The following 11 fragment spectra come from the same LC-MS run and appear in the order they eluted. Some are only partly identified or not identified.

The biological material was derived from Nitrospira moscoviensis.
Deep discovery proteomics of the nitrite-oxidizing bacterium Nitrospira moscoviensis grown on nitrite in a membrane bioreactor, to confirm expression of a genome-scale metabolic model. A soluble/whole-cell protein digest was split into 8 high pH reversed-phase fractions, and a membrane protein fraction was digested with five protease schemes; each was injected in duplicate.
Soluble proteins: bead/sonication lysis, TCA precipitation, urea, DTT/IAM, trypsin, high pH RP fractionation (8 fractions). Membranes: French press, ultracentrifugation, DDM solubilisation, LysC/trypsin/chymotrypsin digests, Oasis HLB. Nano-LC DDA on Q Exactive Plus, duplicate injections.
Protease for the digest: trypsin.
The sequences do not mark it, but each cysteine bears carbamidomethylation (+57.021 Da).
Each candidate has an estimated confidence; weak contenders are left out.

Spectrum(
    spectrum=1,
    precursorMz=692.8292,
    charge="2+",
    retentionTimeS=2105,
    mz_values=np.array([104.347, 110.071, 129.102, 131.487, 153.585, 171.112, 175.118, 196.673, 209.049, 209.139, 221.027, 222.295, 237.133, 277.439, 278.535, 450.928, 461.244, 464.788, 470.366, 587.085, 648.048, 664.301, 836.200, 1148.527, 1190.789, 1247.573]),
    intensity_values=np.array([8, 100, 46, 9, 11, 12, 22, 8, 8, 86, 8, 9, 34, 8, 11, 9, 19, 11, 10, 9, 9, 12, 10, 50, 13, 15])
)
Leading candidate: HVDAWLSDQSAR
Confidence: 0.90
Theoretical neutral mass: 1383.6531 Da | Share of listed intensity explained: 57% | Bonds covered: 3 of 11 | Source protein: 3-deoxy-D-manno-octulosonic acid transferase (waaA, A0A0K2GG61) | Protein positions: 405-416
Annotated peaks: 175.118: y1 | 461.244: y4 | 1148.527: y10 | 237.133: b2 | 209.139: a2 | 110.071: imm. H

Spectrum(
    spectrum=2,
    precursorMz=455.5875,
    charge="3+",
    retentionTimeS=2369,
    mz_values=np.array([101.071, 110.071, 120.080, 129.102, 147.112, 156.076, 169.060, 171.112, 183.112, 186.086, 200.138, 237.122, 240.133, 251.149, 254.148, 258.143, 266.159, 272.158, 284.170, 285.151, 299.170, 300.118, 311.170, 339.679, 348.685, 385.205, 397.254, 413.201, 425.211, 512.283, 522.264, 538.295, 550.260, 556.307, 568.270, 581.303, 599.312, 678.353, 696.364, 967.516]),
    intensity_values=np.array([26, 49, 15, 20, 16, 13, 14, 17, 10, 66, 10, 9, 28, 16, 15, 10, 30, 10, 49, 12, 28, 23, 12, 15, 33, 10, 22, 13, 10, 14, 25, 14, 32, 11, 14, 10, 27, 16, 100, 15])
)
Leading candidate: IGQVSALPSDLHK
Confidence: 0.99
Theoretical neutral mass: 1363.7460 Da | Share of listed intensity explained: 83% | Bonds covered: 10 of 12 | Source protein: KOW domain-containing protein (NITMOv2_3301, A0A0K2GFR2) | Protein positions: 330-342
Annotated peaks: 147.112: y1 | 284.170: y2 | 397.254: y3 | 512.283: y4 | 599.312: y5 | 696.364: y6 | 348.685: y6²⁺ | 967.516: y9 | 171.112: b2 | 299.170: b3 | 556.307: b6 | 129.102: y1-H2O | 266.159: y2-H2O | 581.303: y5-H2O | 678.353: y6-H2O | 339.679: y6-H2O²⁺ | 538.295: b6-H2O | 186.086: int. GQ | 240.133: int. VSA-H2O | 251.149: int. LH | 254.148: int. SAL-H2O | 258.143: int. VSA | 272.158: int. SAL | 300.118: int. PSD | 413.201: int. LPSD | 550.260: int. PSDLH | 101.071: imm. Q | 110.071: imm. H

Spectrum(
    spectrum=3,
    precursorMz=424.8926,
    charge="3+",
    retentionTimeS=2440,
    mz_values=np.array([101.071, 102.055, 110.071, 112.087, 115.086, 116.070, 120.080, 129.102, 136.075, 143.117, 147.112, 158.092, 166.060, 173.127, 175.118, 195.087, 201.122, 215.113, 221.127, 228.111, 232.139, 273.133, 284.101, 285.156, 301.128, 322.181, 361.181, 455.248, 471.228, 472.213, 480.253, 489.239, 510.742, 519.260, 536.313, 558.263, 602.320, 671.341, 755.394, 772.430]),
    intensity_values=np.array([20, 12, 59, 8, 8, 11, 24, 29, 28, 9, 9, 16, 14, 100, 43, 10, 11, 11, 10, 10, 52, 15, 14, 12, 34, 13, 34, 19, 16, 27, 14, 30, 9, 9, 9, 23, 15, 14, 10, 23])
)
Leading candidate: SLYHGLLQEGR
Confidence: 0.99
Theoretical neutral mass: 1271.6622 Da | Share of listed intensity explained: 76% | Bonds covered: 9 of 10 | Source protein: Pup--protein ligase (NITMOv2_0805, A0A0K2G8H4) | Protein positions: 398-408
Annotated peaks: 175.118: y1 | 232.139: y2 | 361.181: y3 | 489.239: y4 | 602.320: y5 | 772.430: y7 | 455.248: y8²⁺ | 201.122: b2 | 558.263: b5 | 671.341: b6 | 158.092: y1-NH3 | 215.113: y2-NH3 | 471.228: y4-H2O | 472.213: y4-NH3 | 755.394: y7-NH3 | 173.127: a2 | 195.087: int. HG | 273.133: int. YH-CO | 301.128: int. YH | 101.071: imm. Q | 102.055: imm. E | 110.071: imm. H | 112.087: imm. R-NH3 | 136.075: imm. Y

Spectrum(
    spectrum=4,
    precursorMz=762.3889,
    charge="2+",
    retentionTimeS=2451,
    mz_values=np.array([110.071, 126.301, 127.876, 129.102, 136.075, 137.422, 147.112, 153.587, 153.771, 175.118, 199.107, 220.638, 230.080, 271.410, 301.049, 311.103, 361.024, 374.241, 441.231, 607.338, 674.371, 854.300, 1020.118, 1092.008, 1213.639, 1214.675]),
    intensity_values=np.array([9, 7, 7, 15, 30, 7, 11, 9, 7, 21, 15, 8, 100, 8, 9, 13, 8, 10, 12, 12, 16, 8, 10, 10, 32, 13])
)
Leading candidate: YM(+15.99)PTIEVGKDGGLK
Confidence: 0.90
Theoretical neutral mass: 1522.7701 Da | Share of listed intensity explained: 29% | Bonds covered: 4 of 13 | Source protein: Rhamnogalacturonan lyase domain-containing protein (NITMOv2_3655, A0A0K2GHF5) | Protein positions: 71-84
Annotated peaks: 147.112: y1 | 374.241: y4 | 674.371: y7 | 607.338: y12²⁺ | 311.103: b2 | 129.102: y1-H2O | 441.231: int. PTIE | 136.075: imm. Y

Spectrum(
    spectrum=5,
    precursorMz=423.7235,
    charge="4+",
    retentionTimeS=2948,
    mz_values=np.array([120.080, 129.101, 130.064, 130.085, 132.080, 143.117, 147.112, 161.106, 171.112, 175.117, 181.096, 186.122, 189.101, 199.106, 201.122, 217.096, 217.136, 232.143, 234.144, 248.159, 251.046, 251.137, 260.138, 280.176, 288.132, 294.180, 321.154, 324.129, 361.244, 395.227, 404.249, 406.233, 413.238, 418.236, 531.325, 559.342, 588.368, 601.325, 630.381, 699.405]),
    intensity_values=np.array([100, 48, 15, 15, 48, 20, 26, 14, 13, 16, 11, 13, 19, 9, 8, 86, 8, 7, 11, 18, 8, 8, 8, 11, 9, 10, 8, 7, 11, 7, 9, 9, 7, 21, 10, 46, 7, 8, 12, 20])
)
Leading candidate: NVVPKETFDMIKDR
Confidence: 0.60
Annotated peaks: 175.117: y1 | 418.236: y3 | 531.325: y4 | 186.122: a2 | 120.080: imm. F

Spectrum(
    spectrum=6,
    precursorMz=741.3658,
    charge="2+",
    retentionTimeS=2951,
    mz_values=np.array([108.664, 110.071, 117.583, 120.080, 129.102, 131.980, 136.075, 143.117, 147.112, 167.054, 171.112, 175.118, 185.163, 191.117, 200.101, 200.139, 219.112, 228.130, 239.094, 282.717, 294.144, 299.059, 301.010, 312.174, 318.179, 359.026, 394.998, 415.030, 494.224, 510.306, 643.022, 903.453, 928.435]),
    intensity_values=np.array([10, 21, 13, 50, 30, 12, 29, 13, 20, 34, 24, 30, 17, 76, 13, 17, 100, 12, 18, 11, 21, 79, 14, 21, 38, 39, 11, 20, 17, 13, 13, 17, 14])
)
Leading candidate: AFVATAQALDAEM(+15.99)K
Confidence: 0.90
Theoretical neutral mass: 1480.7232 Da | Share of listed intensity explained: 41% | Bonds covered: 5 of 13 | Source protein: Adenosylcobinamide kinase (cobP, A0A0K2GAN4) | Protein positions: 34-47
Annotated peaks: 147.112: y1 | 294.144: y2 | 494.224: y4 | 219.112: b2 | 318.179: b3 | 129.102: y1-H2O | 191.117: a2 | 120.080: imm. F

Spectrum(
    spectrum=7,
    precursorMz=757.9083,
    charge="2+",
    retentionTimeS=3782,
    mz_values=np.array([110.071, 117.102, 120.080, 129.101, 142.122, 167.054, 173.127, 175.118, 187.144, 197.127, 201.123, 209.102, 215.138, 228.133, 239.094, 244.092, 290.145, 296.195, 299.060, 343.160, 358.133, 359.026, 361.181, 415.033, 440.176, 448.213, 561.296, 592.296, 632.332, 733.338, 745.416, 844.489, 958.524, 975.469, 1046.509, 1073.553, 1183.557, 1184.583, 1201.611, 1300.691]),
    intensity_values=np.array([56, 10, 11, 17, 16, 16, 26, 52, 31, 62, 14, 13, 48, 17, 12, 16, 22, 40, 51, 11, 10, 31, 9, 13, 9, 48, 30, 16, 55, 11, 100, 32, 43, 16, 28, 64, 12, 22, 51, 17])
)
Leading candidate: ITVQDNVLAISGER
Confidence: 0.99
Theoretical neutral mass: 1513.8100 Da | Share of listed intensity explained: 68% | Bonds covered: 11 of 13 | Source protein: Heat shock protein, Hsp20 family (NITMOv2_3932, A0A0K2GI74) | Protein positions: 79-92
Annotated peaks: 175.118: y1 | 361.181: y3 | 448.213: y4 | 561.296: y5 | 632.332: y6 | 745.416: y7 | 844.489: y8 | 958.524: y9 | 1073.553: y10 | 1201.611: y11 | 215.138: b2 | 1184.583: y11-NH3 | 197.127: b2-H2O | 296.195: b3-H2O | 187.144: a2 | 173.127: int. TV-CO | 201.123: int. TV | 228.133: int. VQ | 244.092: int. QD | 343.160: int. VQD | 358.133: int. QDN

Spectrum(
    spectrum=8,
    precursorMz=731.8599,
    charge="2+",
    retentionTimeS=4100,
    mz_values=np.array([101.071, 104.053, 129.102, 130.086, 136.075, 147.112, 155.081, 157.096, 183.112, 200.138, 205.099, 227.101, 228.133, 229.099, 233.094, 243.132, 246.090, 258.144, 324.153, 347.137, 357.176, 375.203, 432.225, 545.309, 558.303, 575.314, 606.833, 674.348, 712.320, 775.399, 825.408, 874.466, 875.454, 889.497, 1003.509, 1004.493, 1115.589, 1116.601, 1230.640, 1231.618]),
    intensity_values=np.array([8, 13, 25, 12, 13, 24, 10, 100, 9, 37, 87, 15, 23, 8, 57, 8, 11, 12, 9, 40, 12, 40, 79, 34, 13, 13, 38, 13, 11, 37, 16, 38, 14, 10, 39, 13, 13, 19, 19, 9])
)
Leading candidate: TMNLEVTELGPMK
Confidence: 0.90
Theoretical neutral mass: 1461.7207 Da | Share of listed intensity explained: 68% | Bonds covered: 10 of 12 | Source protein: Trigger factor (tig, A0A0K2G6S9) | Protein positions: 2-14
Annotated peaks: 147.112: y1 | 375.203: y3 | 432.225: y4 | 545.309: y5 | 674.348: y6 | 775.399: y7 | 874.466: y8 | 1003.509: y9 | 1116.601: y10 | 1230.640: y11 | 233.094: b2 | 347.137: b3 | 129.102: y1-H2O | 130.086: y1-NH3 | 205.099: a2 | 155.081: int. GP | 200.138: int. NL-CO | 228.133: int. NL | 229.099: int. PM | 243.132: int. LE | 246.090: int. MN | 357.176: int. NLE | 104.053: imm. M

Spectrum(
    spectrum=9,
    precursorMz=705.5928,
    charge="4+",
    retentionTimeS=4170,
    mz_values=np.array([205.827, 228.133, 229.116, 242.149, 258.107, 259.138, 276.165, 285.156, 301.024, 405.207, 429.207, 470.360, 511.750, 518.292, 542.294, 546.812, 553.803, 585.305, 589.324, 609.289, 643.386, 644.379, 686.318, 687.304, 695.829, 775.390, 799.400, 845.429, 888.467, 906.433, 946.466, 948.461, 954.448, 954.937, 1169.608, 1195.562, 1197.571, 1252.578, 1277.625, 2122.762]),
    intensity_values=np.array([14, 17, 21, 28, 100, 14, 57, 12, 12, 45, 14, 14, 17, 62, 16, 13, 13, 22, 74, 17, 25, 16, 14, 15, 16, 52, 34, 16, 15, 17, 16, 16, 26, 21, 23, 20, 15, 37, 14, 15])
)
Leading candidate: DAAIGKDQIGYINAHGTSTMADAIETR
Confidence: 0.90
Theoretical neutral mass: 2818.3556 Da | Share of listed intensity explained: 62% | Bonds covered: 11 of 26 | Source protein: 3-oxoacyl-[acyl-carrier-protein] synthase 2 (fabF, A0A0K2G906) | Protein positions: 293-319
Annotated peaks: 276.165: y2 | 405.207: y3 | 518.292: y4 | 589.324: y5 | 775.390: y7 | 906.433: y8 | 1195.562: y11 | 1252.578: y12 | 954.448: y18²⁺ | 258.107: b3 | 799.400: b8 | 259.138: y2-NH3 | 686.318: y13-H2O²⁺ | 948.461: b19-H2O²⁺ | 228.133: int. IN | 242.149: int. QI | 429.207: int. GKDQ

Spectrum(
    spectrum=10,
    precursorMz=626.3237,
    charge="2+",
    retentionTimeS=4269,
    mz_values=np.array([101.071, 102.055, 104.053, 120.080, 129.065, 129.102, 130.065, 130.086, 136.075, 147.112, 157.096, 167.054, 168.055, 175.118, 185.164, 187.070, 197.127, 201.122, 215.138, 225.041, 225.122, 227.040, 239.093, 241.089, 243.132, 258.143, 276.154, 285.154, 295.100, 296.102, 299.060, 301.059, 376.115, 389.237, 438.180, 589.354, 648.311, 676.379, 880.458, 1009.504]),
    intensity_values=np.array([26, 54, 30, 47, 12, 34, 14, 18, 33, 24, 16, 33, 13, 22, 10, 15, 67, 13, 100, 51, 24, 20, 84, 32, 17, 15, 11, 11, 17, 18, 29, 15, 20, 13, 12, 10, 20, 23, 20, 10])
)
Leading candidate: EIEGFSSLLEK
Confidence: 0.99
Theoretical neutral mass: 1250.6394 Da | Share of listed intensity explained: 38% | Bonds covered: 6 of 10 | Source protein: histidine kinase (NITMOv2_1523, A0A0K2GAI2) | Protein positions: 309-319
Annotated peaks: 147.112: y1 | 276.154: y2 | 389.237: y3 | 589.354: y5 | 676.379: y6 | 1009.504: y9 | 243.132: b2 | 129.102: y1-H2O | 130.086: y1-NH3 | 258.143: y2-H2O | 225.122: b2-H2O | 102.055: a1 | 215.138: a2 | 120.080: imm. F

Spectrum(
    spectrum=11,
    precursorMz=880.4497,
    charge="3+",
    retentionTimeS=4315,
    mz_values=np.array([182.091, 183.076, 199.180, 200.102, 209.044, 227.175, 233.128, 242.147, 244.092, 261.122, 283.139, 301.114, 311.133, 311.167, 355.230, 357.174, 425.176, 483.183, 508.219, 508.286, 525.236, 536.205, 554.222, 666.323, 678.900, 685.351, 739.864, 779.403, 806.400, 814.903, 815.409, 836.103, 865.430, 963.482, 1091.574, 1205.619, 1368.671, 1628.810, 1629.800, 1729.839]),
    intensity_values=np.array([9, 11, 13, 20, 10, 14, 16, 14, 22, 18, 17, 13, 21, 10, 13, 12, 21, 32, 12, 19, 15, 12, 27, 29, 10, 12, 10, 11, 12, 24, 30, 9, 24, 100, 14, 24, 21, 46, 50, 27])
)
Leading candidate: QAGADGALLITPYYNKPTQEGLYR
Confidence: 0.90
Theoretical neutral mass: 2638.3391 Da | Share of listed intensity explained: 86% | Bonds covered: 8 of 23 | Source protein: 4-hydroxy-tetrahydrodipicolinate synthase (dapA, A0A0K2G8B5) | Protein positions: 93-116
Annotated peaks: 508.286: y4 | 963.482: y8 | 1091.574: y9 | 1205.619: y10 | 1368.671: y11 | 1628.810: y13 | 814.903: y13²⁺ | 1729.839: y14 | 865.430: y14²⁺ | 200.102: b2 | 806.400: y13-NH3²⁺ | 182.091: b2-H2O | 183.076: b2-NH3 | 311.133: b4-NH3 | 425.176: b5-H2O | 483.183: b6-NH3 | 554.222: b7-NH3 | 666.323: b8-H2O | 779.403: b9-H2O | 199.180: int. LL-CO | 227.175: int. LL | 233.128: int. PY-CO | 242.147: int. GAL | 244.092: int. GAD | 261.122: int. PY | 301.114: int. GADG | 355.230: int. GALL | 357.174: int. DGAL | 815.409: y13²⁺+i | 1629.800: y13+i